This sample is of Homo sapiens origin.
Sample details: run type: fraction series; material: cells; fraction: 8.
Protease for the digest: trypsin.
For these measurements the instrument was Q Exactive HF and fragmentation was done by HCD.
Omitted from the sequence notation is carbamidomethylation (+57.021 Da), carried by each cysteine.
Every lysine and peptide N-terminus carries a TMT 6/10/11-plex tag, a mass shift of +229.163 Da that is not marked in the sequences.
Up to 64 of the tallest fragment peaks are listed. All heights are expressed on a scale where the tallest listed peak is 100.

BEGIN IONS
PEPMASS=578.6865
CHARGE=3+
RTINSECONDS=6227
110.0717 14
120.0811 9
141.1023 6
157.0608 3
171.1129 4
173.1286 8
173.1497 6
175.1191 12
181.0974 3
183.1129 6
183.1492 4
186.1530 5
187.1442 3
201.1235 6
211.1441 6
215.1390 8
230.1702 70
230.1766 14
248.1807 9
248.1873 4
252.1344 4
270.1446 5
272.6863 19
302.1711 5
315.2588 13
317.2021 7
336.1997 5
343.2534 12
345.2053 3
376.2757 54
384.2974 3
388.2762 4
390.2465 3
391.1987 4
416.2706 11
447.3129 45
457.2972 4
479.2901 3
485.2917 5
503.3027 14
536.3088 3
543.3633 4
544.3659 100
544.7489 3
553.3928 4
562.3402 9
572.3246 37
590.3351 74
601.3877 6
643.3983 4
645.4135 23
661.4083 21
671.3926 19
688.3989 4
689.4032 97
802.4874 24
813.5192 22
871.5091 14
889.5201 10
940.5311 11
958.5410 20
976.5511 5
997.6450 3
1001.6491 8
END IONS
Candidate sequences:
* SVSSVLSSLTPAK (confidence 99%)
Modifications: only the fixed ones
Calculated monoisotopic mass: 1733.0340 Da
Share of listed intensity explained: 77%
Bonds covered: 12 of 12
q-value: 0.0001
Protein's organism: Homo sapiens
Precursor neutral mass: 1733.038 Da
Explained peaks:
int. LS-CO	173.1286
int. LS-H2O	183.1129
int. LT-CO	187.1442
int. LS	201.1235
int. LT	215.1390
cleaved tag	230.1702
int. TPA-H2O	252.1344
int. TPA	270.1446
y3 2+	272.6863
int. SLT	302.1711
b1	317.2021
y1	376.2757
a2	388.2762
b2	416.2706
y2	447.3129
b3-H2O	485.2917
b3	503.3027
y3	544.3659
a4	562.3402
b4-H2O	572.3246
b4	590.3351
y4	645.4135
a5	661.4083
b5-H2O	671.3926
b5	689.4032
b6	802.4874
b7-H2O	871.5091
b7	889.5201
b8-H2O	958.5410
b8	976.5511